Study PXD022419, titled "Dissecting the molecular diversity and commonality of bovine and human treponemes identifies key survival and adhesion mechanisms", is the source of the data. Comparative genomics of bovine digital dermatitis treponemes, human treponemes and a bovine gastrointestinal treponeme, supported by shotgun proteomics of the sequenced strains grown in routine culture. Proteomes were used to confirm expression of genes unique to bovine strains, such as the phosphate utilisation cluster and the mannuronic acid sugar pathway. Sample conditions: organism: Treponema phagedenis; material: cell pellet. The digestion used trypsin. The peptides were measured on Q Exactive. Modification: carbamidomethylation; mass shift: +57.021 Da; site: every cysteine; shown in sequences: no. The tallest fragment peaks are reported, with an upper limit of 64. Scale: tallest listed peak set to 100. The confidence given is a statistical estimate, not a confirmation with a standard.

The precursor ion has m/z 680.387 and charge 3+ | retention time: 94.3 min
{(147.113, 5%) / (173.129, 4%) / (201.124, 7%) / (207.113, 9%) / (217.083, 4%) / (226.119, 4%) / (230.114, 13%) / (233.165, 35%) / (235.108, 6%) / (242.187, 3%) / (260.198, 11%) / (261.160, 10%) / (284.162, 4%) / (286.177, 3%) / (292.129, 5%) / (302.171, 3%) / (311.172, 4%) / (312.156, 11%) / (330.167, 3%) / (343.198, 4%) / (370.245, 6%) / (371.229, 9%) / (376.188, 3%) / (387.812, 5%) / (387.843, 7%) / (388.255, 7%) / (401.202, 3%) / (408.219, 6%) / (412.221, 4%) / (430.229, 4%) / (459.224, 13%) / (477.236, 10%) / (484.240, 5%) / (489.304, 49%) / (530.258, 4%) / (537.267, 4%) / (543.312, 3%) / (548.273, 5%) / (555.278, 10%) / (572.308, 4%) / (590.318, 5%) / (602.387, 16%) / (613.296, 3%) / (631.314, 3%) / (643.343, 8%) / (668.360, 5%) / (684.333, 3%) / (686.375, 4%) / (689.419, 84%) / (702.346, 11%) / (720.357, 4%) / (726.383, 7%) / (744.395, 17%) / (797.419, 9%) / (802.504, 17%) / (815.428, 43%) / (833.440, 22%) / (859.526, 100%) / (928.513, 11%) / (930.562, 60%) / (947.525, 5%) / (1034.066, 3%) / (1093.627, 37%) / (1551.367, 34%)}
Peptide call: FIDTIATAIYAGLSITQLK (0.99)
PTMs: none | Elemental formula: C95H155N21O28 | Matched intensity: 82% | Bond coverage: 15 of 18 | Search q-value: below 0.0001 | From protein: Pyridine nucleotide-disulfide oxidoreductase (FUT82_17000, A0A0B7GSM5) | Protein positions: 396-414 | Neutral mass: 2038.139 Da | Stretches of unproven order: F1-I2, A6-A8
Assignments:
mz,ion
147.113,y1
173.129,internal LS-CO
201.124,internal LS
207.113,internal YA-CO
217.083,internal DT
230.114,internal TQ
233.165,a2
235.108,internal YA
242.187,y2-H2O
260.198,y2
261.160,b2
284.162,internal SIT-H2O
286.177,internal TIA
292.129,internal YAG
302.171,internal SIT
312.156,internal IDT-H2O
330.167,internal IDT
343.198,internal ITQ
370.245,y3-H2O
371.229,y3-NH3
376.188,b3
388.255,y3
401.202,internal DTIA
430.229,internal SITQ
459.224,b4-H2O
477.236,b4
489.304,y4
572.308,b5-H2O
590.318,b5
602.387,y5
643.343,b6-H2O
689.419,y6
744.395,b7-H2O
802.504,y7
815.428,b8-H2O
833.440,b8
859.526,y8
928.513,b9-H2O
930.562,y9
1093.627,y10